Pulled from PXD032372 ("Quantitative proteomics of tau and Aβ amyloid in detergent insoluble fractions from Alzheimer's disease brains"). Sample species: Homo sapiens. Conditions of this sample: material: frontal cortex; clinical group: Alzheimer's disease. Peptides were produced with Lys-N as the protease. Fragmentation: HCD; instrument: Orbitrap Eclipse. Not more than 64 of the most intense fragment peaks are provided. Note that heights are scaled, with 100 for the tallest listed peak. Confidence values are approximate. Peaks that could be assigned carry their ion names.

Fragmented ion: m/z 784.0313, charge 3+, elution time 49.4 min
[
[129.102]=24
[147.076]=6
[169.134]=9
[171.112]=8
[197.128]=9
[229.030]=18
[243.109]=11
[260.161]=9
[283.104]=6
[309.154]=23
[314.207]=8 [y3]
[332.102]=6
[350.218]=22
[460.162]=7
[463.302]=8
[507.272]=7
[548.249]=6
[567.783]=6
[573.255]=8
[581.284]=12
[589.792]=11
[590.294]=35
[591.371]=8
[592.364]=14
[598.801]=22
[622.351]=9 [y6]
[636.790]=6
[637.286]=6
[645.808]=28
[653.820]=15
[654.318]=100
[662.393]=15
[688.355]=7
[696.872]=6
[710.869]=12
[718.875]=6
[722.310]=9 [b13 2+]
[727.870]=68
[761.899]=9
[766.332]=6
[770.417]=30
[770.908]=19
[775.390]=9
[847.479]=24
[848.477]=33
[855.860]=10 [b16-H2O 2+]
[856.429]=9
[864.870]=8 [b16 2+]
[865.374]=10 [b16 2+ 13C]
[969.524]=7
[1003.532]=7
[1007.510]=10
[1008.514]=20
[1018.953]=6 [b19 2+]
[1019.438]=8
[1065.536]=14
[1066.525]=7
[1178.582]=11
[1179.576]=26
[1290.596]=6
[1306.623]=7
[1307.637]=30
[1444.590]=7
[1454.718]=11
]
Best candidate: KSNSQSDSHDEEVSPTPPNPVV (confidence 0.60); else something else (confidence 0.40)
Neutral mass: 2349.072 Da